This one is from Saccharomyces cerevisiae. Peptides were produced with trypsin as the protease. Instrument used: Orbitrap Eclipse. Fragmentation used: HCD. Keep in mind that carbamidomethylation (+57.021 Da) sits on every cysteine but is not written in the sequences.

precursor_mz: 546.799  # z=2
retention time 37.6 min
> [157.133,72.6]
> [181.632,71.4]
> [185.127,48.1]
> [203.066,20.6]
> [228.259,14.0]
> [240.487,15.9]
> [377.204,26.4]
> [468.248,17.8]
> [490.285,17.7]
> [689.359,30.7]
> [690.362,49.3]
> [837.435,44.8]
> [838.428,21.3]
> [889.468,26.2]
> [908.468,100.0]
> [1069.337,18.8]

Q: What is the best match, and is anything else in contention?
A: ALAFAEITEK [near certain, 99%]

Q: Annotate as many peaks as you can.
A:
| m/z | ion |
|---|---|
| 908.468 | y8 |
| 157.133 | a2 |
| 690.362 | y6 |
| 185.127 | b2 |
| 837.435 | y7 |
| 377.204 | y3 |
| 490.285 | y4 |

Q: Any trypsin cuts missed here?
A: There are none.

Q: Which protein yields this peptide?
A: Vacuolar protein 8 (VAC8, P39968), residues 68 to 77.

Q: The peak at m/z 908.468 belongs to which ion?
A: At m/z 908.468: y8, corresponding to the last 8 residues (AFAEITEK), charge 1+.

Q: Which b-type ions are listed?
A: b2.